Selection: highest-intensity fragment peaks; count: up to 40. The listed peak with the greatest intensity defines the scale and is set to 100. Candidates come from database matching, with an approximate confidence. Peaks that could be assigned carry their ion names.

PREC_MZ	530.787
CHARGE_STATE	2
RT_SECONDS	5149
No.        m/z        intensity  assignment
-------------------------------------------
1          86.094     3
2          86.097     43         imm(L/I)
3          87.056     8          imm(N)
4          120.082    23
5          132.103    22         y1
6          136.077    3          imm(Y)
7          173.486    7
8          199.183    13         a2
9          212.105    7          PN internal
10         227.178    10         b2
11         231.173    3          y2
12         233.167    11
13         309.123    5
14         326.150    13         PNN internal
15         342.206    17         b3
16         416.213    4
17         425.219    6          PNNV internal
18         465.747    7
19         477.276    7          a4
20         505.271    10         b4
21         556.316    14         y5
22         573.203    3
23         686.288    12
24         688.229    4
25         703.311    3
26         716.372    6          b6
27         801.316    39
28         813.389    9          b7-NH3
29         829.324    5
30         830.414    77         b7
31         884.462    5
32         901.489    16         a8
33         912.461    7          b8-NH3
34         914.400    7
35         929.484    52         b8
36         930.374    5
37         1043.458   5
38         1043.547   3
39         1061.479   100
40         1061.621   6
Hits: {"LLDYPNNVL": 0.99}
Mods: none | Elemental formula: C49H77N11O15 | Monoisotopic mass: 1059.5601 Da | Explained intensity: 58% | Observed mass: 1059.559 Da | Residues whose order the peaks leave open: P5-N6

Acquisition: The analysed material came from Homo sapiens. Sample details: run type: fraction series; strain: SK-N-MC expressing HLA-A*02:01; material: cells; health: Ewing sarcoma; treatment: untreated; extract: HLA class I peptides (bb7.2 immunoprecipitation); fraction: 4. Take into account that no protease digestion was applied to these peptides. The instrument used was Orbitrap Fusion.